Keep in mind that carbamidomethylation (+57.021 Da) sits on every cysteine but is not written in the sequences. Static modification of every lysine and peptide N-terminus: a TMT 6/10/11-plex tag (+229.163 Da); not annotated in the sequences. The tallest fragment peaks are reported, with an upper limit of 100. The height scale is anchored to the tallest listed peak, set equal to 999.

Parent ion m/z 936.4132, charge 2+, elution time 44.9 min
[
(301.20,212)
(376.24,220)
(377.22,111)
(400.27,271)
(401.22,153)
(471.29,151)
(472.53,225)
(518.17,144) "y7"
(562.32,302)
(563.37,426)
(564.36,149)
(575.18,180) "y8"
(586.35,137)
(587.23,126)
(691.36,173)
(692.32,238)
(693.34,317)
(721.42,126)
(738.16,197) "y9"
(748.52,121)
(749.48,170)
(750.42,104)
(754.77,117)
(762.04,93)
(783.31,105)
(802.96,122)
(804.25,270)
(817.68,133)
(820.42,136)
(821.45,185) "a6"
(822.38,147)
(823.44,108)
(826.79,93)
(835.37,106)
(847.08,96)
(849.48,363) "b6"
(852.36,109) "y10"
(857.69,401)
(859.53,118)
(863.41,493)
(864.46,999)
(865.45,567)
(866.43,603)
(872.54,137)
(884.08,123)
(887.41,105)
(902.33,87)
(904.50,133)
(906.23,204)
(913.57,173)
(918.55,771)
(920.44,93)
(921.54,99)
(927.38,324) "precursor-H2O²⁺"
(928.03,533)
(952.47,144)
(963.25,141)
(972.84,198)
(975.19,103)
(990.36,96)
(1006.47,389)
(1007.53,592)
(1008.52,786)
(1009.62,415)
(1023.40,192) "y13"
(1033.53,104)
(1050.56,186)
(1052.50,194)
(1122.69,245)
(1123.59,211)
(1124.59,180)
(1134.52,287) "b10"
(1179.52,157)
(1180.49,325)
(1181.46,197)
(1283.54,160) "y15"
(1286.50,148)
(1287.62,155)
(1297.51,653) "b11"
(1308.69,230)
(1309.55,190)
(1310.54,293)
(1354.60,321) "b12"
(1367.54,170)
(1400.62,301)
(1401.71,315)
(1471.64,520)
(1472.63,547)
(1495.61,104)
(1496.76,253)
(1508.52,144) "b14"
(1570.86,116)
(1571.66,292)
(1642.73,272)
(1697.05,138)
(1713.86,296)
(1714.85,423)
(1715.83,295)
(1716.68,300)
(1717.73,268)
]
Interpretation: NMGGPYGGGNYGPGGSGGS, probable
PTMs: only the fixed ones
Calculated monoisotopic mass: 1870.8107 Da
Mass error: +0.6 ppm
Bonds covered: 7 of 18
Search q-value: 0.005
Species: Homo sapiens
Precursor neutral mass: 1870.812 Da
Specificity: one end was not made by the enzyme

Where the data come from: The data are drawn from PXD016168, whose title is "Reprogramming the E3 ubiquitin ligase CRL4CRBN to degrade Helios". Sampled organism(s): Homo sapiens. Conditions of this sample: run type: fraction series; strain: Jurkat; material: cells; health: T-cell acute lymphoblastic leukemia cell line; time: 4 hours; tmt channels: vehicle (DMSO) x3, ALV1 1 µM, ALV2 1 µM; fraction: 4. Cleavage enzyme: trypsin. Instrument: Orbitrap Fusion Lumos (fragmentation by CID). The fragment scans are low resolution (about ±0.5 m/z).